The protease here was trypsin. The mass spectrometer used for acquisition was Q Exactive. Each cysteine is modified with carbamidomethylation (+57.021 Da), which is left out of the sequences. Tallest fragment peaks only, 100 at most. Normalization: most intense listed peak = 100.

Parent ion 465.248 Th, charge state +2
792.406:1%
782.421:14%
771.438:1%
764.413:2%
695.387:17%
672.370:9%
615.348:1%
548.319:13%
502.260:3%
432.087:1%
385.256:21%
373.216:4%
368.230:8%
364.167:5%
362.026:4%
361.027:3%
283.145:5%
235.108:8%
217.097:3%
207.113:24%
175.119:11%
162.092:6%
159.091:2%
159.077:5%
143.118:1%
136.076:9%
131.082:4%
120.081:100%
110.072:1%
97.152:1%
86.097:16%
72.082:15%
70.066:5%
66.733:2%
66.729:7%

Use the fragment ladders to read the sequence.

Neutral precursor mass: 928.481 Da, from m/z 465.248 at charge 2+.

y series, C-terminal end first, starting from the mass of water plus a proton (19.018):
y1 175.119: +156.101 = R
y3 385.256: +210.137 = a gap consistent with L/I + P
y4 548.319: +163.063 = Y
y5 695.387: +147.068 = F
y6 782.421: +87.034 = S
Last y -> MH+ (whole peptide): 147.07 = F

That gives FSFY[gap 210.137]R; these steps do not settle the rest.

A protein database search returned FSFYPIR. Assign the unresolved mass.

PI accounts for the 210.137 gap (calc. 210.137).
The peptide's calculated mass is 928.481 Da.

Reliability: very high
What each peak is: [(120.08, "immonium F"), (207.11, "a2"), (385.26, "y3"), (695.39, "y5"), (86.10, "immonium L/I"), (782.42, "y6"), (548.32, "y4"), (175.12, "y1"), (136.08, "immonium Y"), (235.11, "b2"), (368.23, "y3-NH3"), (364.17, "b3-H2O"), (70.07, "immonium P"), (217.10, "b2-H2O"), (764.41, "y6-H2O")]